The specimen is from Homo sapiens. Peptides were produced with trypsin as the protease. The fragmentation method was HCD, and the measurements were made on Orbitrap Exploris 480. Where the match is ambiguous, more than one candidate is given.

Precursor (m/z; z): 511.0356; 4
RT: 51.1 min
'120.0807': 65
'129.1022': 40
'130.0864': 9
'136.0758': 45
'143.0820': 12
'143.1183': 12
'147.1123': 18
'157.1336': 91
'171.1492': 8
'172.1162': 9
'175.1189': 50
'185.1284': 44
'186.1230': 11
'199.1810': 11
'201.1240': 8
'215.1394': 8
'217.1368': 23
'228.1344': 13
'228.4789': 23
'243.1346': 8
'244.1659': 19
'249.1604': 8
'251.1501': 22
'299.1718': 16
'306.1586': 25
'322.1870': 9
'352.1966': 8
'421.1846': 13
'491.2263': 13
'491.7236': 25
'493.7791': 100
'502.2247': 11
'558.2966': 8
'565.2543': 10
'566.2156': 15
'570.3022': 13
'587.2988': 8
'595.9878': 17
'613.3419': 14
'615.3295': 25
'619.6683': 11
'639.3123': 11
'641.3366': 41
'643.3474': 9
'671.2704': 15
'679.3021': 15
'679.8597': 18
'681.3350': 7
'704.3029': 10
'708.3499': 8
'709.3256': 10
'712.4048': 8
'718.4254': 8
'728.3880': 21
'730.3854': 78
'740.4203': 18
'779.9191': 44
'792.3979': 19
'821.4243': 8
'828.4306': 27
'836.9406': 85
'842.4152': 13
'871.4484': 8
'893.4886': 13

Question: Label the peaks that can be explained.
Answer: 136.08 = imm(Y), 143.08 = internal AA, 157.13 = a2, 175.12 = y1, 185.13 = b2, 201.12 = internal VT, 215.14 = internal EI-CO, 228.13 = internal LN, 243.13 = internal EI, 251.15 = internal IH, 299.17 = internal ALN, 493.78 = y7(2+), 558.30 = y13(3+), 595.99 = y14(3+), 619.67 = y15(3+), 643.35 = y16(3+), 679.86 = y10(2+), 730.39 = y11(2+), 779.92 = y12(2+), 828.43 = y13-NH3(2+), 836.94 = y13(2+), 893.49 = y14(2+)

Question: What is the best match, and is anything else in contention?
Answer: LAALNVTEKDYREIIHR [0.99]

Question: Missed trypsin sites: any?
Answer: Number missed: 2, directly after K9 and R12.

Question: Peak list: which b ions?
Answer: b2.